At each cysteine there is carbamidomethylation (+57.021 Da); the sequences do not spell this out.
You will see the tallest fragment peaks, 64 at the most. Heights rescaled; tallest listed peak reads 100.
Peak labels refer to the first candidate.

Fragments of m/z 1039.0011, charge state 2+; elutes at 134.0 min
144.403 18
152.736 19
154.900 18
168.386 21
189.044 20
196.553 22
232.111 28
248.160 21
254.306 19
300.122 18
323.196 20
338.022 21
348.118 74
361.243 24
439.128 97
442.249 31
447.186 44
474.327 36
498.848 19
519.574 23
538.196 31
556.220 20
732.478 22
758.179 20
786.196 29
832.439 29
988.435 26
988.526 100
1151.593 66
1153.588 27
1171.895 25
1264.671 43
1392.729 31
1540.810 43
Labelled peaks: y2 at 248.16, y3 at 361.24, b3 at 439.13, y4 at 474.33, b4 at 538.20, y7 at 832.44, y9 at 988.53, y10 at 1151.59, y11 at 1264.67, y12 at 1392.73
First choice: YDCVFQLYGVNEDIITK
Confidence: very high
Next best: none found
Matched intensity: 43% | Cleavages seen: 10 of 16 | Protein: Ig-like domain-containing protein (LOC115578597, A0A671TL24) | Residues: 320-336 | Precursor neutral mass: 2075.988 Da

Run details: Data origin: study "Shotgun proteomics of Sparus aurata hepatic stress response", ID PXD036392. Organism(s): Sparus aurata. Conditions of this sample: material: liver; trial: net handling; time: 45 days. Enzyme used for proteolysis: trypsin. Instrument: Q Exactive.